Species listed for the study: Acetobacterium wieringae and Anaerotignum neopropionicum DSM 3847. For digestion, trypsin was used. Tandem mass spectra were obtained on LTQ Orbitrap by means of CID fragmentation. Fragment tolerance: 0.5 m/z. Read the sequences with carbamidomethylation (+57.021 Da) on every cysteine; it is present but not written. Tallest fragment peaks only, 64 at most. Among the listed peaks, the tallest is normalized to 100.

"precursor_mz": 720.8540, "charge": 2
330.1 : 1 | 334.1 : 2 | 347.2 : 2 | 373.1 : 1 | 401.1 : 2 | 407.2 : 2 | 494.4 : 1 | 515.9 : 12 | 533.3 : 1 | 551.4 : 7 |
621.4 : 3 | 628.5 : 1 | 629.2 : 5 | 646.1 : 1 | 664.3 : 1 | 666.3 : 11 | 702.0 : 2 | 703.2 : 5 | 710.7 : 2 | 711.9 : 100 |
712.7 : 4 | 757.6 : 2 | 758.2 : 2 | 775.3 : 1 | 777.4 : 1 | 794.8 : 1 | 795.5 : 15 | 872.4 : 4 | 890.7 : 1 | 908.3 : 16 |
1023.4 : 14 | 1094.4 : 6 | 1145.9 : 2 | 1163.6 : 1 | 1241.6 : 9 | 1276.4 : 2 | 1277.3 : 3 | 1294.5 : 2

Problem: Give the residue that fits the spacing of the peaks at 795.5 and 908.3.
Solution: Difference 112.8, in line with leucine or isoleucine (L/I) (residue mass 113.1).

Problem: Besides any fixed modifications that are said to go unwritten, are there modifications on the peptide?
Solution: No, none to report.

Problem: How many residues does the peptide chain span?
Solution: The peptide is 13 residues long.

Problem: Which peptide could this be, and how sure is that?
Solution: QAFADLEDGSFIK
ID confidence: very strong, 99%

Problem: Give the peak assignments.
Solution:
407.2 → y3 +FIK
551.4 → y5 +GS
666.3 → y6 +D
334.1 → y6^2+
795.5 → y7 +E
908.3 → y8 +L
1023.4 → y9 +D
1094.4 → y10 +A
1241.6 → y11 +F
621.4 → y11^2+
347.2 → b3 +QAF
775.3 → b7
515.9 → b5-17
629.2 → b6-17
872.4 → b8-18
1276.4 → b12-18
711.9 → p-18^2+

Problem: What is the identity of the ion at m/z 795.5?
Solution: The ion y7 gives the peak at m/z 795.5; it corresponds to the last 7 residues (EDGSFIK), charge 1+.

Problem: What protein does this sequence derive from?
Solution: Pirin family protein (yhhW, A0A1F2PIJ7, Acetobacterium wieringae), residues 263 to 275.

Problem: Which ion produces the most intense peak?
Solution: For m/z 711.9, the assignment is p-18^2+: the whole peptide after loss of water.

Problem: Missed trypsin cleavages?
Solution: Count: 0.